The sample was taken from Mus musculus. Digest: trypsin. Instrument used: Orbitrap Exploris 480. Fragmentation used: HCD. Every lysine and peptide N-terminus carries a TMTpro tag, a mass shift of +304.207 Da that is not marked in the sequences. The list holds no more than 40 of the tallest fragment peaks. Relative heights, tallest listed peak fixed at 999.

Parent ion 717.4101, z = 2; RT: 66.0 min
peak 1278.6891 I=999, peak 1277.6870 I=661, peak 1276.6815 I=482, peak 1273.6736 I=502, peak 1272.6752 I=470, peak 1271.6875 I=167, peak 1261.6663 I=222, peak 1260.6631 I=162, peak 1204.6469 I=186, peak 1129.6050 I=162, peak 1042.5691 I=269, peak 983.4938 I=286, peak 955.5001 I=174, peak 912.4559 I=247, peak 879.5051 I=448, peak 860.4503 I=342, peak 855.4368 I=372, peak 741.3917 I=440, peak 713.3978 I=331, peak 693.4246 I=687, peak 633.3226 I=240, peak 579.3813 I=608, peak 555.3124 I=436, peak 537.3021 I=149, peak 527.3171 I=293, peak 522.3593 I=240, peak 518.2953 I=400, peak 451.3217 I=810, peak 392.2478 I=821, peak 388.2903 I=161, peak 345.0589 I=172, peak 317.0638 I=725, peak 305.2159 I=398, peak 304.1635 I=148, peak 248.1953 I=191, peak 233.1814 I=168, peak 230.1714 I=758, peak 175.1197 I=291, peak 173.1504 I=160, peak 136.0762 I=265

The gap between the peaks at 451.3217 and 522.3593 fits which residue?
gap=71.0376; residue=alanine (A); residue mass=71.0371

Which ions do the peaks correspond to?
136.0762 (imm(Y)); 305.2159 (tag ion); 392.2478 (b1); 451.3217 (y1); 522.3593 (y2); 527.3171 (a2); 537.3021 (b2-H2O); 555.3124 (b2); 579.3813 (y3); 693.4246 (y4); 713.3978 (a3); 741.3917 (b3); 855.4368 (b4); 879.5051 (y5); 912.4559 (b5); 955.5001 (a6); 983.4938 (b6); 1042.5691 (y6)

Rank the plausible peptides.
SYWNGAK - confident

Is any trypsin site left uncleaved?
None were missed.

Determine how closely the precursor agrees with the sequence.
m/z (calc) = 717.4053; error = +6.7 ppm.

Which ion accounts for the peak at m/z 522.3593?
Ion y2 is the peak at m/z 522.3593: the last 2 residues (AK), charge 1+.

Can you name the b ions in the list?
b1, b2, b3, b4, b5 and b6.